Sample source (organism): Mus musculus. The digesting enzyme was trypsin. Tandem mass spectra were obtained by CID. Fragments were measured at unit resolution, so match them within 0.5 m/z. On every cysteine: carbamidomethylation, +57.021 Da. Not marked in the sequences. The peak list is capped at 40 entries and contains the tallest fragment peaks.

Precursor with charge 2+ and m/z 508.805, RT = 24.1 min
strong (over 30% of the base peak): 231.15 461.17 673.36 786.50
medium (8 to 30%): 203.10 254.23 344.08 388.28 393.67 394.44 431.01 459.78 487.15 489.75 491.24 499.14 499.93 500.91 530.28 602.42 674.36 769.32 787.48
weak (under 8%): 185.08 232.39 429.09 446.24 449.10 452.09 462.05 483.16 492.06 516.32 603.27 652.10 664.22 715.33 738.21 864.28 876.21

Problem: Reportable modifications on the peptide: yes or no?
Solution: Yes: a heavy SILAC label on K6 and a heavy SILAC label on K9.

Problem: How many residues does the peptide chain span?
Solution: 9 amino acid residues.

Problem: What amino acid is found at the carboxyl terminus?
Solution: Lysine, symbol K.

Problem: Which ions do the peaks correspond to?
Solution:
mz,ion
203.10,a2
231.15,b2
254.23,y2
344.08,b3
393.67,y7²⁺
499.93,p-H2O²⁺
530.28,b5
602.42,y5
603.27,y5 isotope
664.22,b6
673.36,y6
674.36,y6 isotope
786.50,y7
787.48,y7 isotope

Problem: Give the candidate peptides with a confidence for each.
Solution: TELADK[+6.0201]VTK[+6.0201]
Est. probability: 0.99

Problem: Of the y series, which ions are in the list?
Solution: y2, y5, y6 and y7.